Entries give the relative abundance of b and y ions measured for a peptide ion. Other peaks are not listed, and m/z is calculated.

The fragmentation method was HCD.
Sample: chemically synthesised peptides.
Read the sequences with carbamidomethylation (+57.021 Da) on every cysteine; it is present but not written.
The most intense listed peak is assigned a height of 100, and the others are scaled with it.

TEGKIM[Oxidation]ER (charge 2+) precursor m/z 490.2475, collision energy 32
mz 175.119 y 20 id y1 | mz 231.098 y 39 id b2 | mz 288.119 y 5 id b3 | mz 304.162 y 7 id y2 | mz 346.692 y 9 id y5++ |
mz 375.202 y 67 id y6++ | mz 416.214 y 3 id b4 | mz 439.724 y 16 id y7++ | mz 451.197 y 26 id y3 | mz 529.298 y 6 id b5 |
mz 564.281 y 56 id y4 | mz 692.376 y 8 id y5 | mz 749.397 y 100 id y6 | mz 805.376 y 3 id b7 | mz 878.440 y 6 id y7

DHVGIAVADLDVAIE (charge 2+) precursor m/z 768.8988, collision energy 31
mz 148.060 y 26 id y1 | mz 253.093 y 9 id b2 | mz 261.145 y 56 id y2 | mz 332.182 y 6 id y3 | mz 346.690 y 3 id b7++ |
mz 352.162 y 8 id b3 | mz 382.208 y 3 id b8++ | mz 409.183 y 6 id b4 | mz 431.250 y 2 id y4 | mz 439.722 y 11 id b9++ |
mz 496.264 y 19 id b10++ | mz 522.267 y 21 id b5 | mz 553.777 y 68 id b11++ | mz 593.304 y 26 id b6 | mz 603.312 y 25 id b12++ |
mz 638.830 y 6 id b13++ | mz 692.373 y 43 id b7 | mz 763.410 y 23 id b8 | mz 878.437 y 33 id b9 | mz 991.521 y 17 id b10 |
mz 1106.548 y 100 id b11 | mz 1205.616 y 31 id b12 | mz 1276.653 y 63 id b13 | mz 1389.737 y 1 id b14

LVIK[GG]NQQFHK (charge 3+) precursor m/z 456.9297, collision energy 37
mz 147.113 y 52 id y1 | mz 213.160 y 46 id b2 | mz 284.172 y 53 id y2 | mz 431.240 y 39 id y3 | mz 522.273 y 25 id y7++ |
mz 559.299 y 13 id y4 | mz 687.357 y 20 id y5 | mz 801.400 y 100 id y6 | mz 1043.538 y 40 id y7